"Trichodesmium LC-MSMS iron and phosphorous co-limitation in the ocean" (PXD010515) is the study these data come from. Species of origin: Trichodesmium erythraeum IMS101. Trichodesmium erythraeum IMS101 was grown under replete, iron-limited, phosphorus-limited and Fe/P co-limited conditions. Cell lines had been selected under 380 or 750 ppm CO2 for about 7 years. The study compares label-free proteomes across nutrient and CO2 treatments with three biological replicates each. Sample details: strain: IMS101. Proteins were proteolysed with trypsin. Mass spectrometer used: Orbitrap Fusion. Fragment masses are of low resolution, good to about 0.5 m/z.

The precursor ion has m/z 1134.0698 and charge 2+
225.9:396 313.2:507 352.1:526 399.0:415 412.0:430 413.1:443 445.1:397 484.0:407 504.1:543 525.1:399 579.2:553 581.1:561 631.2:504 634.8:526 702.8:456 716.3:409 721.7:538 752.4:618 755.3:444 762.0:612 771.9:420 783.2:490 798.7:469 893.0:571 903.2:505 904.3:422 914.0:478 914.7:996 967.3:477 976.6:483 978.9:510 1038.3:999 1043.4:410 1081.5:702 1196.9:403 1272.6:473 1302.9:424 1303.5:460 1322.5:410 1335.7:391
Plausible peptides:
  SDTISELVSPTVAALETM[Oxidation]ATSK [uncertain, 60%]
Measured neutral mass: 2266.125 Da
What each peak is: 783.2 -> y7, 967.3 -> y9 +AL, 1038.3 -> y10 +A, 1335.7 -> y13 +PTV, 504.1 -> b5, 399.0 -> b4-H2O